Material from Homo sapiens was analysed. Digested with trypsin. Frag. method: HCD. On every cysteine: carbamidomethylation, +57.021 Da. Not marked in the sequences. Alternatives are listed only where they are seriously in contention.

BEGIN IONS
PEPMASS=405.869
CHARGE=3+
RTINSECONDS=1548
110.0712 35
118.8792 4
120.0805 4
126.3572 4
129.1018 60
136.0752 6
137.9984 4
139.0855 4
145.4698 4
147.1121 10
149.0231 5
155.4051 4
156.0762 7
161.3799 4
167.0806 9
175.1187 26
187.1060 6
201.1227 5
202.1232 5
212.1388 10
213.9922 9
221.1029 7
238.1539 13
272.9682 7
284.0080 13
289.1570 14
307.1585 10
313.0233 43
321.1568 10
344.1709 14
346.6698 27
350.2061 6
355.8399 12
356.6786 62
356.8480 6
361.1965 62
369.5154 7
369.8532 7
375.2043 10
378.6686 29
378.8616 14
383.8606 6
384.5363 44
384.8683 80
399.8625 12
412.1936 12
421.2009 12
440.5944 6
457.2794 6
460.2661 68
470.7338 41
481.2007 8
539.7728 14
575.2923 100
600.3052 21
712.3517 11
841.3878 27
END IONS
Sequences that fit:
1) M[Oxidation]KVEHDVWR [99%]
Mods: oxidation on M1
Formula: C53H82N16O15S
Explained intensity: 56%
Backbone bonds with an ion: 7 of 8
From protein: Centrosomal protein of 83 kDa (CEP83, Q9Y592)
Taxon: Homo sapiens
Residues the ladder does not order: M1-K2
Fragment assignments: y1 +R = 175.1187 | y2 +W = 361.1965 | y3 +V = 460.2661 | y4 +D = 575.2923 | y5 +H = 712.3517 | y5^2 = 356.6786 | y6 +E = 841.3878 | y6^2 = 421.2009 | y7^2 +V = 470.7338 | b3 +M[Oxidation]KV = 375.2043 | b5^2 +EH = 321.1568 | b6^2 +D = 378.6686 | y2-NH3 = 344.1709 | y6-H2O^2 = 412.1936 | b2-CH4SO = 212.1388 | p-CH4SO^3 = 384.5363 | p-H2O^3 = 399.8625 | internal VEHD = 481.2007 | immonium H = 110.0712